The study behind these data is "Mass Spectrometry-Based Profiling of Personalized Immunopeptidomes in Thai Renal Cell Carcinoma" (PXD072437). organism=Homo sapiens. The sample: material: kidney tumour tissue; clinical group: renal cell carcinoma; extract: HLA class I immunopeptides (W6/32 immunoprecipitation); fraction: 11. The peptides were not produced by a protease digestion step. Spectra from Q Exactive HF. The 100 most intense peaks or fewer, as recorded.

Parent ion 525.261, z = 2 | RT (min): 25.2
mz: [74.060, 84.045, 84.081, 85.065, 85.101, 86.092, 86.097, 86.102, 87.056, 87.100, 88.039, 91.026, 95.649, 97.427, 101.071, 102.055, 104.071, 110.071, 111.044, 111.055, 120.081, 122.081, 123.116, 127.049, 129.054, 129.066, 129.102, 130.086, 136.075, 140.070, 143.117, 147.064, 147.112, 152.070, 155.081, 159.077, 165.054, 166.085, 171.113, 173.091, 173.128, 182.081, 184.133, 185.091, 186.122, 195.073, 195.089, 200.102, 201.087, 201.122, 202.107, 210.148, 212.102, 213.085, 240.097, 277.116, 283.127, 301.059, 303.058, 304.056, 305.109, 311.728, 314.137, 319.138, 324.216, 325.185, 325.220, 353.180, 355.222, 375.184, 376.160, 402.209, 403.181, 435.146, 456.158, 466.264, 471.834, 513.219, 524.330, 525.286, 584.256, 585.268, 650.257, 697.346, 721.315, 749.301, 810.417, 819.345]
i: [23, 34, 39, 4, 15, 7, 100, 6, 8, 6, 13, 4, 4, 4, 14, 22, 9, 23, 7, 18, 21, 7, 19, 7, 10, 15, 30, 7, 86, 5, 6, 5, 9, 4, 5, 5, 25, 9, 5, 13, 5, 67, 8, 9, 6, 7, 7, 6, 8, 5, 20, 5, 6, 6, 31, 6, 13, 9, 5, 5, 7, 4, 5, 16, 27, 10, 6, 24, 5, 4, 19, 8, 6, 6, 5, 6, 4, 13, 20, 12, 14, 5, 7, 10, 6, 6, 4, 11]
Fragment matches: [(182.081, "y1 +Y"), (319.138, "y2 +H"), (376.160, "y3 +G"), (513.219, "y4 +H"), (584.256, "y5 +A"), (697.346, "y6 +L"), (810.417, "y7 +L"), (240.097, "b2 +(-17.03)-QQ"), (353.180, "b3 +L"), (466.264, "b4 +L"), (84.045, "a1"), (212.102, "a2"), (325.185, "a3"), (195.089, "internal HG"), (403.181, "internal AHGH"), (86.097, "Imm-L/I"), (101.071, "Imm-Q"), (110.071, "Imm-H"), (136.075, "Imm-Y"), (87.100, "Imm-L/I 13C"), (585.268, "y5 13C")]
Matches: {"(-17.03)-QQLLAHGHY": 0.99}
Calculated monoisotopic mass: 1048.5090 Da
Share of listed intensity explained: 44%
Backbone bonds with an ion: 7 of 8
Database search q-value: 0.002
From protein: Spectrin alpha chain, non-erythrocytic 1 (SPTAN1, Q13813)
Position in protein: 1403-1411